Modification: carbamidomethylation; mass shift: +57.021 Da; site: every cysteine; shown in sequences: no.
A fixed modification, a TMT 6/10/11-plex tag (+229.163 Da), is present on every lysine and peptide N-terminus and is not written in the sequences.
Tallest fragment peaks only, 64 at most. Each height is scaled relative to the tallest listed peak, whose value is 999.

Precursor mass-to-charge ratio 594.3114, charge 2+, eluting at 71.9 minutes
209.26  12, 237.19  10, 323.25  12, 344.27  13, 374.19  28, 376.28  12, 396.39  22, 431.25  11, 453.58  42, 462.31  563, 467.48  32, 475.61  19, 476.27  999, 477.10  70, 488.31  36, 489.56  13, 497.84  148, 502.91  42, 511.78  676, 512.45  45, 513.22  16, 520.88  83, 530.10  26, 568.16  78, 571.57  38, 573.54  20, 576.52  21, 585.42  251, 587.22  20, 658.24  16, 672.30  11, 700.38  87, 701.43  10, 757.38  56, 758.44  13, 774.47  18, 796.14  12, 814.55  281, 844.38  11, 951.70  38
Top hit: NWGLGGHAF (99%)
Formula: C53[13C]4H79N14[15N]O13
Theoretical neutral mass: 1186.6086 Da
Bonds covered: 6 of 8
Protein match: Coagulation factor XII (F12, P00748)
Location: 257-265
Measured neutral mass: 1186.608 Da
What each peak is: 374.19 = y3 | 476.27 = b7++ | 488.31 = y5 | 511.78 = b8++ | 512.45 = b2-H2O | 530.10 = b2 | 585.42 = precursor-H2O++ | 700.38 = b4 | 701.43 = b4 13C | 757.38 = b5 | 758.44 = b5 13C | 814.55 = b6 | 951.70 = b7

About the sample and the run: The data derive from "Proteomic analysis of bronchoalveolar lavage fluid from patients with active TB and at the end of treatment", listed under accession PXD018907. Source organism: Homo sapiens. The digestion used trypsin. Instrument: Orbitrap Fusion Lumos, CID. Fragments were measured at unit resolution, so match them within 0.5 m/z.